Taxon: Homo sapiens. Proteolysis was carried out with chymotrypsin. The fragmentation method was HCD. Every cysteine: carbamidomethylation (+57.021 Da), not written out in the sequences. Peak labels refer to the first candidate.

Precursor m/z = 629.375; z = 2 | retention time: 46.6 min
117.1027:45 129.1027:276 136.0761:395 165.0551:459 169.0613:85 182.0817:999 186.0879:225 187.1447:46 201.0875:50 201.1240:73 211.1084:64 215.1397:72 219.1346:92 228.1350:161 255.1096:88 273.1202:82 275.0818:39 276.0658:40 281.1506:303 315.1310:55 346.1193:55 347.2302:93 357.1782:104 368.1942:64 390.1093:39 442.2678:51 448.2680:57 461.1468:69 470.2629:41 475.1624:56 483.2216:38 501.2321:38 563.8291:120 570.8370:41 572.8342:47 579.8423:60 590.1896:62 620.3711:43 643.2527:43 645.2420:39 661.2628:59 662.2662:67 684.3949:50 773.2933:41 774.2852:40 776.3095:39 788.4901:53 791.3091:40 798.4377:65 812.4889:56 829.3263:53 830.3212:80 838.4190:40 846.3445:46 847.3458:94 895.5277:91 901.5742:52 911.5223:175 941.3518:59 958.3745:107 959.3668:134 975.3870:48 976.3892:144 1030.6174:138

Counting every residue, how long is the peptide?
11 residues in total.

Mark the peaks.
219.13 → y2+
347.23 → y3+
788.49 → y7+
901.57 → y8+
1030.62 → y9+
579.84 → y10++
228.14 → b2+
357.18 → b3+
470.26 → b4+
798.44 → b7+
911.52 → b8+
563.83 → b10++
201.12 → y2-H2O+
570.84 → y10-H2O++
211.11 → b2-NH3+
442.27 → a4+
620.37 → prec-H2O++

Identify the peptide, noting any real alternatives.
{"VQELKEAIKSL": "near certain"}

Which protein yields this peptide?
Collagen alpha-1(VI) chain (COL6A1, P12109), residues 684 to 694.

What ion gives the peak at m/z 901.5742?
m/z 901.5742: y8+, the last 8 residues (LKEAIKSL), charge 1+.

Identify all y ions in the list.
y2, y3, y7, y8, y9 and y10.

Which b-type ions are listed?
b2, b3, b4, b7, b8 and b10.